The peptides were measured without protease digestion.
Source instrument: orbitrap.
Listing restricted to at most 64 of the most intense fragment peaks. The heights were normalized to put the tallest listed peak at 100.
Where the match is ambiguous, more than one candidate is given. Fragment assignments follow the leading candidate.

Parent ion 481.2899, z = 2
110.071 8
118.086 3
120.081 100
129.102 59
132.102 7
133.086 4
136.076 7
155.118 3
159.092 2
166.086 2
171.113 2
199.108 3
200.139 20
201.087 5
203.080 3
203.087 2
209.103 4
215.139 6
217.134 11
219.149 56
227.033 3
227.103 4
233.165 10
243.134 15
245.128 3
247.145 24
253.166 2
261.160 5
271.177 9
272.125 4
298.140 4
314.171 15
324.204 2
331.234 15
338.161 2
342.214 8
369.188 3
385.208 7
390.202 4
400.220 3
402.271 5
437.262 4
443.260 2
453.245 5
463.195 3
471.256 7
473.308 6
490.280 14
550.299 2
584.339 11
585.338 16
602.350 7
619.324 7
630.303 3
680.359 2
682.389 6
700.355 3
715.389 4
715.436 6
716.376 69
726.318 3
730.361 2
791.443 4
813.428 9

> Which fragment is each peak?
132.102 is y1 +L, 331.234 is y3 +KA, 402.271 is y4 +A, 473.308 is y5 +A, 602.350 is y6 +E, 715.436 is y7 +L, 247.145 is b2 +VF, 584.339 is y6-H2O, 342.214 is b3-H2O, 471.256 is b4-H2O, 219.149 is a2, 271.177 is AAK internal, 272.125 is EAA internal, 314.171 is LEA internal, 385.208 is LEAA internal, 390.202 is FLE internal, 400.220 is EAAK internal, 120.081 is imm. F

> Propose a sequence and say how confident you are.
{"VFLEAAKAL": "confident, 99%"}

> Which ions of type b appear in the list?
b2.